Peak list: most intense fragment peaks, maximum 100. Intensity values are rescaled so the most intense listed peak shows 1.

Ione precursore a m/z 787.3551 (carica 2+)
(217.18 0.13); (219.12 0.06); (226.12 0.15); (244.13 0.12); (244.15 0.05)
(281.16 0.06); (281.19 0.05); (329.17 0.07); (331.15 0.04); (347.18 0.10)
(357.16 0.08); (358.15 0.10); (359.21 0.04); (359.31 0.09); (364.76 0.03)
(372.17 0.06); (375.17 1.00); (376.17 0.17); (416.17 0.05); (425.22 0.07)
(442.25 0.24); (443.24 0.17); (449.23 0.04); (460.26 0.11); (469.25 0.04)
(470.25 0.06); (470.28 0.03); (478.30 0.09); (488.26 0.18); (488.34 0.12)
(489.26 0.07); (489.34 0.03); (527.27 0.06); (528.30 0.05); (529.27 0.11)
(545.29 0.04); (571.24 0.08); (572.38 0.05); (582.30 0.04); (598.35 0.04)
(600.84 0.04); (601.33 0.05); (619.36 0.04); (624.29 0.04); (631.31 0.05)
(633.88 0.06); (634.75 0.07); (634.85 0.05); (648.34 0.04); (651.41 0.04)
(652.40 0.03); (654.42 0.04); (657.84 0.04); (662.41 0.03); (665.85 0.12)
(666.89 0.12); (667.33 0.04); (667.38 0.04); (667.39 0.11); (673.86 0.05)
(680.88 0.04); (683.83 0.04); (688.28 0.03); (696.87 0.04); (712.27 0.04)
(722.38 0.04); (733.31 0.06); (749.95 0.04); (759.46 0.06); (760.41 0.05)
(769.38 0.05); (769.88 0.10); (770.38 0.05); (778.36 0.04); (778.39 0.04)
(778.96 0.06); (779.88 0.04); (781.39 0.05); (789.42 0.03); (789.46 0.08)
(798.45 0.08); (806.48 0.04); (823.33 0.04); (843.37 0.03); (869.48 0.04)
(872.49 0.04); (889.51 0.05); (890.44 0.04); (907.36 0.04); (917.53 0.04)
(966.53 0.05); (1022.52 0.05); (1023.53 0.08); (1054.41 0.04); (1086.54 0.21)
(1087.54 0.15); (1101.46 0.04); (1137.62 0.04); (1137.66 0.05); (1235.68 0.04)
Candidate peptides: {"ENMIGC[+57.0215]AM[+15.9949]YELVK": "99%"}
Modified residues: carbamidomethylation on C6 and oxidation on M8 | Theoretical neutral mass: 1572.6986 Da | Backbone bonds with an ion: 8 of 12 | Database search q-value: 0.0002 | Termini: one end was not made by the enzyme | Stretches of unproven order: E1-N2, Y9-E10, L11-K13
Interpreted peaks: b2-H2O 226.12 | b2 244.13 | a3 347.18 | b3-H2O 357.16 | b3-NH3 358.15 | y3 359.31 | b3 375.17 | b3 13C 376.17 | a4 460.26 | b4 or y4 488.26 | b5-H2O 527.27 | b5 545.29 | y5 651.41 | y11++ 665.85 | b6-NH3 688.28 | y6-NH3 781.39 | y6 798.45 | y7 869.48 | y9 1086.54 | y9 13C 1087.54

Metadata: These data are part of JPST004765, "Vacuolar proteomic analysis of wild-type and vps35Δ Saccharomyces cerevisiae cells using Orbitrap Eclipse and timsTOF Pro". The biological material was derived from Saccharomyces cerevisiae. Sample conditions: strain: BY4741; material: isolated vacuoles; genotype: wild type; time: stationary phase. Protease used: trypsin. Expect fragment mass errors of up to 0.5 m/z.